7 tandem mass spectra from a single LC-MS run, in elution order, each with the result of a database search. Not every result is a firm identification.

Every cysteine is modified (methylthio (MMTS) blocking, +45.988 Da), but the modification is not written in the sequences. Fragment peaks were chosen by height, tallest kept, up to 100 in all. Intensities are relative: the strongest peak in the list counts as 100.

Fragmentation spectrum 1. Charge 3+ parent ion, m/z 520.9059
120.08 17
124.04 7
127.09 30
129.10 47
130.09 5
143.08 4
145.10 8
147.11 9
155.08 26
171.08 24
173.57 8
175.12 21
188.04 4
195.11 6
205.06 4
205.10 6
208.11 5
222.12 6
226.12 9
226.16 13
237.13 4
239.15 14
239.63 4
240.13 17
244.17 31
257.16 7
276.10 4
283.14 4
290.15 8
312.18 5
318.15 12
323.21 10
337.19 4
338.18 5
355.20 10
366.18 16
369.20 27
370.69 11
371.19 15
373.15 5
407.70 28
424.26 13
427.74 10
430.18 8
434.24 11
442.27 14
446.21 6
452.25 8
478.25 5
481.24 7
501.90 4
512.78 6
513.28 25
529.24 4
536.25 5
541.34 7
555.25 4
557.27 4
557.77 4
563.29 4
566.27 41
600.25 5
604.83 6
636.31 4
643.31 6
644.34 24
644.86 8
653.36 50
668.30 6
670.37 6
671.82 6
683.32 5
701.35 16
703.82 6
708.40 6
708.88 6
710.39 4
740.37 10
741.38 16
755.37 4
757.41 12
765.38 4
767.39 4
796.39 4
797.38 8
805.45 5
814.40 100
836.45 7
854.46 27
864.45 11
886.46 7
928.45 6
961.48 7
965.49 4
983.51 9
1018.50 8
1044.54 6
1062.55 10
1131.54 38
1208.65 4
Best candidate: GPAGM(+15.99)P(+15.99)GFP(+15.99)GM(+15.99)KGHR [75%]; else something else [25%]
Observed mass: 1559.696 Da
Annotated peaks:
y1: 175.12
y2: 312.18
y3: 369.20
y6: 701.35
y7: 814.40
y7++: 407.70
y8: 961.48
y8++: 481.24
y9: 1018.50
y10: 1131.54
y10++: 566.27
y12++: 668.30
y13++: 703.82
y14+++: 501.90
b2: 155.08
b3: 226.12
b4: 283.14
b5: 430.18
b7: 600.25
y7-NH3: 797.38
y13-CH4SO++: 671.82
b3-H2O: 208.11
b5-CH4SO: 366.18
b7-CH4SO: 536.25
b8-CH4SO: 683.32
a2: 127.09
int(AGM(+15.99)): 276.10
int(P(+15.99)GF): 318.15
int(PAGM(+15.99)): 373.15
int(P(+15.99)GM(+15.99)K): 446.21
immonium F: 120.08

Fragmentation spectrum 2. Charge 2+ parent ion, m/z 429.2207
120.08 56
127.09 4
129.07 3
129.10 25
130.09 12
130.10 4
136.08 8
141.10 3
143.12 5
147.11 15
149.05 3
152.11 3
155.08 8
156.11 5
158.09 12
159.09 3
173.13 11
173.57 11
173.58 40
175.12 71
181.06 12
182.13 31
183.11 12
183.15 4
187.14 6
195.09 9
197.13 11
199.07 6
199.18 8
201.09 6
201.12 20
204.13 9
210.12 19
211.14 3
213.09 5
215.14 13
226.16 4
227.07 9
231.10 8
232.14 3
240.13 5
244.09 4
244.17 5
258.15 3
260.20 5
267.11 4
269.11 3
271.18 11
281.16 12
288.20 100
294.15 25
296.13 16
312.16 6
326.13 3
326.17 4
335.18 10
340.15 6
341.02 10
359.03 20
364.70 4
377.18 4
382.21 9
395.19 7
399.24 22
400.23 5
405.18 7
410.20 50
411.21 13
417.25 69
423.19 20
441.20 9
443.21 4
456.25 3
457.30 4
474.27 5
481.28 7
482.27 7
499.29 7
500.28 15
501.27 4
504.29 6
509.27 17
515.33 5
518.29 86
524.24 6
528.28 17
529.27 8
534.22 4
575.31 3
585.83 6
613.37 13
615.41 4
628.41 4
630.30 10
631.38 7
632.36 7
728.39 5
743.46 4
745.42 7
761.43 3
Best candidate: ED(-18.01)LTEIR [70%]; else E(-18.01)DLTEIR [10%]; else EDLT(-18.01)EIR [5%]
Localization is not certain.
Observed mass: 856.427 Da
Annotated peaks (first sequence):
y1: 175.12
y2: 288.20
y3: 417.25
y4: 518.29
y5: 631.38
y6: 728.39
y6++: 364.70
b2: 227.07
b3: 340.15
b4: 441.20
y1-NH3: 158.09
y2-NH3: 271.18
y3-H2O: 399.24
y4-H2O: 500.28
y4-NH3: 501.27
y5-H2O: 613.37
b4-H2O: 423.19
a2: 199.07
a3: 312.16

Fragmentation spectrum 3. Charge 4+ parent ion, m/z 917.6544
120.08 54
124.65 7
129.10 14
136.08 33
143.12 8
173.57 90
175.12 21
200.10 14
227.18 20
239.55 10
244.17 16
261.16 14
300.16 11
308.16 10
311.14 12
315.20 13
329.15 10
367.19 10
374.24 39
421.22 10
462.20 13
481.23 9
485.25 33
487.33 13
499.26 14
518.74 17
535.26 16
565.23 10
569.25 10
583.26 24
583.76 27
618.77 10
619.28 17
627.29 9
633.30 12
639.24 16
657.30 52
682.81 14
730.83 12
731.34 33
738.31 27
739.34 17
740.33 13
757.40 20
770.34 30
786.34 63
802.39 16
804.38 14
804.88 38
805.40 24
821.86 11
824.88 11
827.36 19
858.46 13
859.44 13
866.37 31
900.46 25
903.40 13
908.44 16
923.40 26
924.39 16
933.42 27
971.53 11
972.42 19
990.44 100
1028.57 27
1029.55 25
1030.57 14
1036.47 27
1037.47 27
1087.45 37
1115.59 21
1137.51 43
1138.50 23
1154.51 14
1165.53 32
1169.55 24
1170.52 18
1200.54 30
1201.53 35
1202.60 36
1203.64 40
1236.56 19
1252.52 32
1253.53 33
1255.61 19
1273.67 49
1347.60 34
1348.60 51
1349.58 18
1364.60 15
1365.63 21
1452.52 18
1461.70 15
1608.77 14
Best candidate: no peptide assigned
Observed mass: 3666.588 Da

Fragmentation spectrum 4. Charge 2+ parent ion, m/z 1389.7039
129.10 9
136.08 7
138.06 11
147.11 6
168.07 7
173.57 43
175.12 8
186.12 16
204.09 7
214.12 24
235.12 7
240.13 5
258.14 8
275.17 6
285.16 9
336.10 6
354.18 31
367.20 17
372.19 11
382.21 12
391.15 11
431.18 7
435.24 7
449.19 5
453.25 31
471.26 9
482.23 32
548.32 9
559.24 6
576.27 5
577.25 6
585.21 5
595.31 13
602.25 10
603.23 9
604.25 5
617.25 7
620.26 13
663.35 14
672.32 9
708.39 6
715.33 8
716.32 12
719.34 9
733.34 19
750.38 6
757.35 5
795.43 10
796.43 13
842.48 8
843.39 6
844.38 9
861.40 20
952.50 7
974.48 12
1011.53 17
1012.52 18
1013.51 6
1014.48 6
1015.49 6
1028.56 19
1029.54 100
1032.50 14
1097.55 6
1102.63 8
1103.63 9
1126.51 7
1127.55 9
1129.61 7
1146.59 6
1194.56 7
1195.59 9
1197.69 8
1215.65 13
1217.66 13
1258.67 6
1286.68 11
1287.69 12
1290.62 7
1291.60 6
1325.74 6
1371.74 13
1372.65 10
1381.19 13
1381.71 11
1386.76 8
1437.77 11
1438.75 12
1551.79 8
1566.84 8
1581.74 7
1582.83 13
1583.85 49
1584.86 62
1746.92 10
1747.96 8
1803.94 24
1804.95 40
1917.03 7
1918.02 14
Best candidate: NVASVCLQIGYPTVASVPHSIIN(+0.98)GYK selected as M+1 [90%]
Modifications: deamidation on N23 | Monoisotopic mass: 2776.3928 Da | Share of listed intensity explained: 65% | Observed mass: 2777.393 Da (M+1 peak) | Order not shown by the fragments: N1-V2, P12-V14, S16-V17, P18-H19, G24-Y25
Annotated peaks:
y1: 147.11
y3: 367.20
y4: 482.23
y5: 595.31
y6: 708.39
y7: 795.43
y9: 1029.54
y11: 1215.65
y12: 1286.68
y15: 1583.85
y16: 1746.92
y17: 1803.94
y18: 1917.03
b2: 214.12
b3: 285.16
b4: 372.19
b5: 471.26
b6: 620.26
b7: 733.34
b8: 861.40
b9: 974.48
b11: 1194.56
y1-H2O: 129.10
y9-H2O: 1011.53
y9-NH3: 1012.52
y15-NH3: 1566.84
b4-H2O: 354.18
b5-H2O: 453.25
b6-H2O: 602.25
b6-NH3: 603.23
b7-H2O: 715.33
b7-NH3: 716.32
b8-H2O: 843.39
b8-NH3: 844.38
b10-H2O: 1013.51
b10-NH3: 1014.48
a2: 186.12
int(PH): 235.12
int(VAS-H2O): 240.13
int(VAS): 258.14
int(PHSI): 435.24
int(SVCL): 449.19
int(PHSII): 548.32
int(PHSIIN(+0.98)): 663.35
immonium Y: 136.08
y7 iso1: 796.43
b10-NH3 iso1: 1015.49
y12 iso1: 1287.69
y15 iso1: 1584.86
y17 iso1: 1804.95
y18 iso1: 1918.02

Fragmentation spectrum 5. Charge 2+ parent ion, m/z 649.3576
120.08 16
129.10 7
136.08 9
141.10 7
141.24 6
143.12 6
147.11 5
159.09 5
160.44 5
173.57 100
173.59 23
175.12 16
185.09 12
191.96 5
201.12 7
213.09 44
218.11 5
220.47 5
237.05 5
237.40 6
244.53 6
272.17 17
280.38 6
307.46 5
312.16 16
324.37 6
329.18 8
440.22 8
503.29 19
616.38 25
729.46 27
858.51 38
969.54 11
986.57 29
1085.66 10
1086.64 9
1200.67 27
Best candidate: PDVQELITQVR [99%]
Modifications: none | Monoisotopic mass: 1296.7038 Da | Precursor error: -2.4 ppm | Share of listed intensity explained: 50% | Observed mass: 1296.701 Da | Peptide ends: one end was not made by the enzyme | Order not shown by the fragments: T8-V10
Annotated peaks:
y1: 175.12
y4: 503.29
y5: 616.38
y6: 729.46
y7: 858.51
y8: 986.57
y10: 1200.67
b2: 213.09
b3: 312.16
b4: 440.22
y8-NH3: 969.54
a2: 185.09
int(TQV): 329.18

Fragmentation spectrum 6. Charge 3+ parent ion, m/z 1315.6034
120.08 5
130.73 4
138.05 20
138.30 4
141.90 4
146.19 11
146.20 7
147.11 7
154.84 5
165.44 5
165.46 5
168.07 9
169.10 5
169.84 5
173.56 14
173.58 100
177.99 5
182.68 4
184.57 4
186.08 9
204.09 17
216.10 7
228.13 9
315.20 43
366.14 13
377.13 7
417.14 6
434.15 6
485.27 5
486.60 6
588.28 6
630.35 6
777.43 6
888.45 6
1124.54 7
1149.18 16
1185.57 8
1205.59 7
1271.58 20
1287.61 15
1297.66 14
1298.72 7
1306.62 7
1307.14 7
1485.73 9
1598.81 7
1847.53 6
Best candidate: INCVAPGTIYSQTAVDNYGEMGQTLFEM(+15.99)AFDSIPAK selected as M+1 [85%]; else something else [15%]
Modifications: oxidation on M28 | Monoisotopic mass: 3942.7824 Da | Share of listed intensity explained: 25% | Observed mass: 3943.788 Da (M+1 peak) | Order not shown by the fragments: I1-N2, V4-Q23, T24-L25, E27-A29, D31-I33, P34-A35
Annotated peaks:
y1: 147.11
y3: 315.20
y6: 630.35
y7: 777.43
y10: 1124.54
y11: 1271.58
y13: 1485.73
b2: 228.13
b3: 377.13
int(NCVA): 434.15
immonium F: 120.08

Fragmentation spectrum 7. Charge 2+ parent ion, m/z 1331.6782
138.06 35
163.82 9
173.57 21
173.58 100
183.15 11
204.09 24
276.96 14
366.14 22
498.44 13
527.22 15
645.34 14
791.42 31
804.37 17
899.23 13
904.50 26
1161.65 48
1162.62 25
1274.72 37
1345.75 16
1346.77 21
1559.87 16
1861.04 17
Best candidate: N(+0.98)GSGLDWATAETLALGSLLAQGFNVR [85%]; else something else [15%]
Modifications: deamidation on N1 | Monoisotopic mass: 2661.3398 Da | Precursor error: +0.8 ppm | Share of listed intensity explained: 38% | Observed mass: 2661.342 Da | Order not shown by the fragments: N1-A8, T9-E11, T12-L13, G16-L18, A20-R26
Annotated peaks:
y7: 791.42
y8: 904.50
y11: 1161.65
y12: 1274.72
y13: 1345.75
y15: 1559.87
y18: 1861.04
b6-H2O: 527.22

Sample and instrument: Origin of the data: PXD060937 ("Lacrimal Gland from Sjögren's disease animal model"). In terms of species, the sample is from Mus musculus. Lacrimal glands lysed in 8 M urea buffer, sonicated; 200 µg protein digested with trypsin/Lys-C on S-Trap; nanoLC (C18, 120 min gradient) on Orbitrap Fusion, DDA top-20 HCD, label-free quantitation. Protein cleavage by trypsin. Instrument = Orbitrap Fusion ETD; fragmentation = HCD.